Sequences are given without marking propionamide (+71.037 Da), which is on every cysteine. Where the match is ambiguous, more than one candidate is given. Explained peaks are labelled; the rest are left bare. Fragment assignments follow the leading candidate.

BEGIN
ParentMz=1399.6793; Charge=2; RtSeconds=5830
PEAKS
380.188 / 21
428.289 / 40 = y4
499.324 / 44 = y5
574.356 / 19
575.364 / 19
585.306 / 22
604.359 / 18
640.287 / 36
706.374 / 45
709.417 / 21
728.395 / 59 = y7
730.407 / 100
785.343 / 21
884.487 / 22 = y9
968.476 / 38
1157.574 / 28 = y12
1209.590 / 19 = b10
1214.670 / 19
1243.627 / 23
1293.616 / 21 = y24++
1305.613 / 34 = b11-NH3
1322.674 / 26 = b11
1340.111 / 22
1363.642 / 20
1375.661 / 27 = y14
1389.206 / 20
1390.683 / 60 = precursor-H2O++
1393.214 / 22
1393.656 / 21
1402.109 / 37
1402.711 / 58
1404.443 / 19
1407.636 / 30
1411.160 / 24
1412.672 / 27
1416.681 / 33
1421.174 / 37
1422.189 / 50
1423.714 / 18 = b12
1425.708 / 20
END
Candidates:
1. IVEFLQ[Deamidated]SFDEITAM[Oxidation]TGDGVNDAPALK - 0.75
2. other - 0.25

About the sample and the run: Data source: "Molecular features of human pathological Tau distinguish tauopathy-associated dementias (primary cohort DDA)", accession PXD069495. In terms of species, the sample is from Homo sapiens. The peptides come from proteins digested with trypsin. The data come from timsTOF Pro.